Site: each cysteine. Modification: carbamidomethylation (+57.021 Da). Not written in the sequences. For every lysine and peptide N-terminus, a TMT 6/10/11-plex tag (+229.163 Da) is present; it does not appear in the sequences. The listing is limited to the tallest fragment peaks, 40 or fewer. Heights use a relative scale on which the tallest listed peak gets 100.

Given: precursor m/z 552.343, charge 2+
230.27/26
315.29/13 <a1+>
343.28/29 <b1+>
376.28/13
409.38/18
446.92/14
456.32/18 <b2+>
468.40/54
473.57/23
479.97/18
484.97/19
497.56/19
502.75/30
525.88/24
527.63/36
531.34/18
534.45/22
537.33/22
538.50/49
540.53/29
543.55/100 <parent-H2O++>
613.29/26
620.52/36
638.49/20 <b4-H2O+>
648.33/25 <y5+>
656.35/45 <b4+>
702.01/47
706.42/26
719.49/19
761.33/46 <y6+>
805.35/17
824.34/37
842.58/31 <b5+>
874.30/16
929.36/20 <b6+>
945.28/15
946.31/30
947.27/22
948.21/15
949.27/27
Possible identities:
1) LISIWSR | 0.99
Mods: only the fixed ones
Monoisotopic mass: 1102.6702 Da
Bond coverage: 5 of 6
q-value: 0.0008
Stretches of unproven order: S3-I4

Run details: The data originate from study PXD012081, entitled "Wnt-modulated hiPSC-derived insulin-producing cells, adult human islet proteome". The material is from Homo sapiens. Recorded for this sample: run type: fraction series; material: hiPSC-derived pancreatic endocrine cells and adult pancreatic islets (mixed in TMT pool); extract: basic pH reversed-phase peptide fraction. Digested with trypsin. The measurements used Orbitrap Fusion as the mass spectrometer and CID for fragmentation. MS2 resolution: low (0.5 m/z tolerance).